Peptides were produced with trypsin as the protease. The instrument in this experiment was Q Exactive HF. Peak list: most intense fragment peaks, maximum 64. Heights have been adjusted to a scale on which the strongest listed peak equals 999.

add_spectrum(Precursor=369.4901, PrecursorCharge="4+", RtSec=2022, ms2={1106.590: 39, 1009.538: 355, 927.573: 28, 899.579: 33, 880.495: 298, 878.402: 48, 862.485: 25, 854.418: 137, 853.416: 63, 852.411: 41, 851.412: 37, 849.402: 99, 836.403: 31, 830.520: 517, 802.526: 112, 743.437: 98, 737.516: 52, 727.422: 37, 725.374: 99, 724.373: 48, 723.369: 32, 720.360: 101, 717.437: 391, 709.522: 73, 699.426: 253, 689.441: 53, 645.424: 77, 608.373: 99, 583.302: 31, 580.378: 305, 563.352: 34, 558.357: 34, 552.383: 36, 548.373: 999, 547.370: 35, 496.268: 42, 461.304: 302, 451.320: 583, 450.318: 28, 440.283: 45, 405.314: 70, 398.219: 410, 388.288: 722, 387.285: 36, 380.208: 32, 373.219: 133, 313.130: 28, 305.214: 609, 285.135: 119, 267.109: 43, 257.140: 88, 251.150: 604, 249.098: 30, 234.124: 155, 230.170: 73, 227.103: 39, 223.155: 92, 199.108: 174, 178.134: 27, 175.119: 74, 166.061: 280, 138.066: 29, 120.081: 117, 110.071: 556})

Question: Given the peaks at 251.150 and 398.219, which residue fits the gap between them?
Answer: The gap is 147.069, which matches phenylalanine (F), residue mass 147.068.

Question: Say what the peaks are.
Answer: 110.071 [immonium H], 120.081 [immonium F], 223.155 [a2+], 251.150 [b2+], 305.214 [whole tag], 380.208 [b3-H2O+], 398.219 [b3+], 451.320 [y1+], 548.373 [y2+], 645.424 [y3+], 717.437 [int HFK[TMTpro]], 802.526 [a4+], 830.520 [b4+], 899.579 [a5+], 927.573 [b5+]

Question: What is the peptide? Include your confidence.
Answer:
- IHFK[TMTpro]PPK[TMTpro] - 0.98